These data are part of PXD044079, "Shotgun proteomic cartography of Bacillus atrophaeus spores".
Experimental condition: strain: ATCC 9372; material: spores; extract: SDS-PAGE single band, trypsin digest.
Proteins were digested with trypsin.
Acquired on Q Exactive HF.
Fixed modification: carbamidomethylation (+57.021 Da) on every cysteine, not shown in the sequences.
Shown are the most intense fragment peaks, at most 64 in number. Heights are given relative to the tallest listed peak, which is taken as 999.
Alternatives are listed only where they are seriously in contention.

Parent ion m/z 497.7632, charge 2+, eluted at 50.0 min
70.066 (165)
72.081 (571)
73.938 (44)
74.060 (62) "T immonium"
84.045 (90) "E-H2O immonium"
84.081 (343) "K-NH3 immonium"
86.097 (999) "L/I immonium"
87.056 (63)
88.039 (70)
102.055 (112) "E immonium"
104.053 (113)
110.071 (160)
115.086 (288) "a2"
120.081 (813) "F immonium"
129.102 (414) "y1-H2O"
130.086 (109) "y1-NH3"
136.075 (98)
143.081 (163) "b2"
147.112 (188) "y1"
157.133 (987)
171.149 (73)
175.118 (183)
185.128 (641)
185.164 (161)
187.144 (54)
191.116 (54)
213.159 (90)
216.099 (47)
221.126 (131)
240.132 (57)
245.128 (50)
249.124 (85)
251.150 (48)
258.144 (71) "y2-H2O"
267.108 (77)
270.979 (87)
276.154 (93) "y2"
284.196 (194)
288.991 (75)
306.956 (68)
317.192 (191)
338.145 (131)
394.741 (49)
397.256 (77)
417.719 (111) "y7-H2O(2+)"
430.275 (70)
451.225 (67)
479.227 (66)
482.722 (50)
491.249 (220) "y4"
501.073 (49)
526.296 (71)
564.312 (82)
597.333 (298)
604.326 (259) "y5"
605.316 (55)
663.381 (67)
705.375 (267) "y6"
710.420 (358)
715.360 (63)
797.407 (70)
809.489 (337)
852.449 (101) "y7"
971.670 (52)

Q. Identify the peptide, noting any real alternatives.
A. AAFTLSQEK - very strong

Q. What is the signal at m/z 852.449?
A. Peak at m/z 852.449, assigned y7: the last 7 residues (FTLSQEK), charge 1+.

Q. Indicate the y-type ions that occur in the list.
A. y1, y2, y4, y5, y6 and y7.